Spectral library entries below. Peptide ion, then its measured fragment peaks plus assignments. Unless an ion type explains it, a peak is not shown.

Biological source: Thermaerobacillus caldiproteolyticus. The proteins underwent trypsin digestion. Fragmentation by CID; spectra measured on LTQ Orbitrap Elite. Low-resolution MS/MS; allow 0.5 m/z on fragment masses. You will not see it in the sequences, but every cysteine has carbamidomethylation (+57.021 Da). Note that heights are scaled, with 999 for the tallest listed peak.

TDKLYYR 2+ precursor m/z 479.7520
175.0 120 y1
217.2 42 b2
327.1 92 b3-H2O
338.2 138 y2
345.1 83 b3
371.8 705 y5^2+
420.4 114 y6-H2O^2+
429.3 130 y6^2+
440.2 149 b4-H2O
458.2 443 b4
459.2 91 b4 isotope
471.0 999 precursor-H2O^2+
501.2 698 y3
502.2 185 y3 isotope
614.3 950 y4
615.3 258 y4 isotope
621.4 52 b5
725.4 103 y5-NH3
742.5 239 y5
743.5 141 y5 isotope
784.4 142 b6
785.4 56 b6 isotope
Est. probability: 99%

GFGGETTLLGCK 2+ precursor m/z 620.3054
177.1 69 a2
205.0 165 b2
244.0 45 b3-H2O
262.1 75 b3
307.1 90 y2
319.1 78 b4
364.1 729 y3
365.0 132 y3 isotope
420.2 88 a5
430.1 216 b5-H2O
431.2 40 b5-H2O isotope
448.2 101 b5
477.2 646 y4
478.2 136 y4 isotope
509.4 230 y10-H2O^2+
518.2 325 y10^2+
531.2 144 b6-H2O
549.2 111 b6
590.3 325 y5
611.4 999 precursor-H2O^2+
632.3 96 b7-H2O
650.3 71 b7
691.3 420 y6
745.3 182 b8-H2O
746.4 54 b8-H2O isotope
763.4 245 b8
792.4 884 y7
793.4 339 y7 isotope
848.5 62 a9
858.4 289 b9-H2O
876.4 291 b9
877.5 81 b9 isotope
921.5 197 y8
922.5 112 y8 isotope
933.6 46 b10
978.6 255 y9
979.6 85 y9 isotope
1017.5 58 y10-H2O
1018.6 40 y10-H2O isotope
1035.5 846 y10
1036.5 416 y10 isotope
1093.6 126 b11
1094.6 53 b11 isotope
Est. probability: 99%

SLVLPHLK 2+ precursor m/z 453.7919
173.0 481 a2
201.0 366 b2
300.1 322 b3
397.3 162 y3
413.2 146 b4
444.7 561 precursor-H2O^2+
494.3 572 y4
495.3 111 y4 isotope
510.2 134 b5
607.4 579 y5
608.3 141 y5 isotope
647.3 129 b6
706.4 999 y6
707.4 267 y6 isotope
760.4 88 b7
Est. probability: 99%